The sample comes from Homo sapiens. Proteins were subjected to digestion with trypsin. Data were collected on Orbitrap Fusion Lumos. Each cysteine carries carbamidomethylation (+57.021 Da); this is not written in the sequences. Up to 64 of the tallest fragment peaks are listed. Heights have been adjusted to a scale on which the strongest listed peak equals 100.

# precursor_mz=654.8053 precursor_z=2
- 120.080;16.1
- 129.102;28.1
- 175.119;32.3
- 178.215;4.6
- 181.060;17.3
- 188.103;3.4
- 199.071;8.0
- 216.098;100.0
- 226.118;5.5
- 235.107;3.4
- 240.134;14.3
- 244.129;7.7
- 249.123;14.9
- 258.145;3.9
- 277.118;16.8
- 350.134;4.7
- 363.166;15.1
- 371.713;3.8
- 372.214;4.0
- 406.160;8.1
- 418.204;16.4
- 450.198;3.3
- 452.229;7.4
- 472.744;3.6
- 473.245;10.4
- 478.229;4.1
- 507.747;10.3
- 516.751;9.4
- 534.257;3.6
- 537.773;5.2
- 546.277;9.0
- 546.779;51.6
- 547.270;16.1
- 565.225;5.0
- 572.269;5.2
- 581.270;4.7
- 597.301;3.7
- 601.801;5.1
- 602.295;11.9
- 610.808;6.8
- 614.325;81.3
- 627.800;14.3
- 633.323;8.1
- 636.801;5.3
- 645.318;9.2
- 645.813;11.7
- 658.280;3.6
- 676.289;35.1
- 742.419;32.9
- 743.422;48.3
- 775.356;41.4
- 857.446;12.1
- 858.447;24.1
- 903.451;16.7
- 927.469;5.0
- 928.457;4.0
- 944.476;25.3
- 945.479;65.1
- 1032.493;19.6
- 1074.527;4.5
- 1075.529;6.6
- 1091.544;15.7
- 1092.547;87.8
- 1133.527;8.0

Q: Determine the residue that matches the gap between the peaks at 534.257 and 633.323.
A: Peak-to-peak difference 99.066; matches valine (V), residue mass 99.068.

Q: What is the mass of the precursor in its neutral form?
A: The expression (m/z − 1.00728) × 2 evaluates to 1307.596 Da.

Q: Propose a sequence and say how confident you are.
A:
- FEEKVEEGGER - 99%

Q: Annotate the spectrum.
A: 175.119: y1 | 418.204: y4 | 676.289: y6 | 775.356: y7 | 903.451: y8 | 452.229: y8^2+ | 1032.493: y9 | 516.751: y9^2+ | 581.270: y10^2+ | 277.118: b2 | 406.160: b3 | 534.257: b4 | 633.323: b5 | 658.280: y6-H2O | 507.747: y9-H2O^2+ | 572.269: y10-H2O^2+ | 249.123: a2 | 120.080: immonium F
Likely interfering peptide: SQFSDKPVQDR/2 at m/z 653.82, with 216.098: b2 | 363.166: b3 | 450.198: b4 | 565.225: b5 | 614.325: y5 | 742.419: y6 | 857.446: y7 | 944.476: y8 | 1091.544: y9